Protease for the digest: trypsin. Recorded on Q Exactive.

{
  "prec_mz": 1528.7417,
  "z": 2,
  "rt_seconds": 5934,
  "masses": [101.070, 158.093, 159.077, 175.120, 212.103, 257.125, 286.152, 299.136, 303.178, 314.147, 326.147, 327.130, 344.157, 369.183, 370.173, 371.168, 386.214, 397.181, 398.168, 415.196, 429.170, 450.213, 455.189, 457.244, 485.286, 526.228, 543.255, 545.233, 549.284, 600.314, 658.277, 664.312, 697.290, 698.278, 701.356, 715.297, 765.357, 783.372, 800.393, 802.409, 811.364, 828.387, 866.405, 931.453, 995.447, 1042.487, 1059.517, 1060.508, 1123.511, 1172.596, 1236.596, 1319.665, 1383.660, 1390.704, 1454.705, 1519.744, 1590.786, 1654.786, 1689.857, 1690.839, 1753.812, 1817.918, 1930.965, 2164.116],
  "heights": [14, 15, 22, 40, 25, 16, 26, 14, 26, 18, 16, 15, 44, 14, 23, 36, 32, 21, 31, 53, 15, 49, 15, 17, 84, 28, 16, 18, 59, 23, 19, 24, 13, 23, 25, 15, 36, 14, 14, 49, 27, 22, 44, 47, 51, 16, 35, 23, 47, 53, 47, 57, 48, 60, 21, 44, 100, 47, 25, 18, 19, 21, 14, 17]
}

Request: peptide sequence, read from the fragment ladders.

The neutral mass of the precursor (m/z 1528.7417, 2+) is 3055.469 Da.

Starting from water plus a proton (19.018), the y series reads from the C-terminus:
y1 175.120: +156.102 = R
y2 303.178: +128.058 = Q
y3 450.213: +147.035 = M(+15.99)
y4 549.284: +99.071 = V
y5 664.312: +115.028 = D
y6 765.357: +101.045 = T
y7 866.405: +101.048 = T
y8 995.447: +129.042 = E
y9 1123.511: +128.064 = Q
y10 1236.596: +113.085 = L/I
y11 1383.660: +147.064 = F
y12 1454.705: +71.045 = A
y14 1654.786: +200.081 = a gap that fits A + E (order open)
The gap from the last y ion to the whole peptide (MH+) is 1401.69, which corresponds to an unassigned stretch

b fragments, read from the N-terminus, starting with one proton (1.007):
b2 159.077: +158.070 = a gap that fits A + S, or G + T (order open)
b4 344.157: +185.080 = a gap that fits A + N, or G + Q (order open)
b5 415.196: +71.039 = A
b6 543.255: +128.059 = Q
b7 658.277: +115.022 = D
b8 715.297: +57.020 = G
b9 828.387: +113.090 = L/I

The complement of y 1654.786 lies 574.31 from b 828.387: an unassigned stretch

These singly charged ions give only part of the sequence: (158.070 Da)(185.080 Da)AQDGL(574.31 Da)(200.081 Da)AFLQETTDVM(+15.99)QR. Any L could be I.

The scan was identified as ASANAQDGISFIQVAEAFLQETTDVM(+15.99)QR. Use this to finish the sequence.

AS accounts for the 158.070 gap (calc. 158.069).
AN accounts for the 185.080 gap (calc. 185.080).
SFIQV accounts for the 574.31 gap (calc. 574.311).
AE accounts for the 200.081 gap (calc. 200.080).
Its calculated mass is 3055.456 Da, and the precursor gives 3055.469.

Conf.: 99%
Fragment annotation:
m/z 175.120: y1
m/z 303.178: y2
m/z 450.213: y3
m/z 549.284: y4
m/z 664.312: y5
m/z 765.357: y6
m/z 866.405: y7
m/z 995.447: y8
m/z 1123.511: y9
m/z 1236.596: y10
m/z 1383.660: y11
m/z 1454.705: y12
m/z 1654.786: y14
m/z 159.077: b2
m/z 344.157: b4
m/z 415.196: b5
m/z 543.255: b6
m/z 658.277: b7
m/z 715.297: b8
m/z 828.387: b9
m/z 158.093: y1-NH3
m/z 286.152: y2-NH3
m/z 386.214: y3-CH4SO
m/z 485.286: y4-CH4SO
m/z 600.314: y5-CH4SO
m/z 701.356: y6-CH4SO
m/z 802.409: y7-CH4SO
m/z 931.453: y8-CH4SO
m/z 1172.596: y10-CH4SO
m/z 1319.665: y11-CH4SO
m/z 1390.704: y12-CH4SO
m/z 1590.786: y14-CH4SO
m/z 1689.857: y15-CH4SO
m/z 1817.918: y16-CH4SO
m/z 212.103: b3-H2O
m/z 326.147: b4-H2O
m/z 327.130: b4-NH3
m/z 397.181: b5-H2O
m/z 398.168: b5-NH3
m/z 526.228: b6-NH3
m/z 697.290: b8-H2O
m/z 698.278: b8-NH3
m/z 811.364: b9-NH3
m/z 800.393: a9
m/z 1519.744: precursor-H2O^2
m/z 257.125: internal ANA
m/z 314.147: internal NAQ
m/z 429.170: internal NAQD
m/z 101.070: immonium Q